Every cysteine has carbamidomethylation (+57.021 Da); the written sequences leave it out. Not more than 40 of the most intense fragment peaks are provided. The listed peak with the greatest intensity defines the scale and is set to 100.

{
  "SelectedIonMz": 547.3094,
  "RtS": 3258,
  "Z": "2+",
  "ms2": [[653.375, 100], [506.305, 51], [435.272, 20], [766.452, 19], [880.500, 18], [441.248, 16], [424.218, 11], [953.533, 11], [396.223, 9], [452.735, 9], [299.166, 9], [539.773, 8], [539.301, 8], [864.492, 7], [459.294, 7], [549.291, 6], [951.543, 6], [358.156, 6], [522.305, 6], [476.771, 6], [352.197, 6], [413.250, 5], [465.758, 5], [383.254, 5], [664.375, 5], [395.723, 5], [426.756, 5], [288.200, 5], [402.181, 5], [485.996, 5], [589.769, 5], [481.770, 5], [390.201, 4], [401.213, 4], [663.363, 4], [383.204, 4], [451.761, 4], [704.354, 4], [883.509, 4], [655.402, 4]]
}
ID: AAANLFAFLR 99%
Modifications: none; Formula: C52H80N14O12; Theoretical neutral mass: 1092.6080 Da; Explained intensity: 59%; Bond coverage: 7 of 9; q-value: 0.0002; Taxon: Caulobacter vibrioides; Precursor neutral mass: 1092.604 Da; Stretches of unproven order: L9-R10
Interpreted peaks:
mz,ion
653.375,y5
506.305,y4
435.272,y3
766.452,y6
880.500,y7
441.248,b5
424.218,b5-17
951.543,y8
413.250,a5
288.200,y2

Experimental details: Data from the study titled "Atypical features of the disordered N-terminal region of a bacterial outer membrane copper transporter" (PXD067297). Species: Caulobacter vibrioides NA1000. Sample conditions: strain: NA1000; medium: PYE. Protein digestion was performed with trypsin. Mass spectrometer used: timsTOF Pro.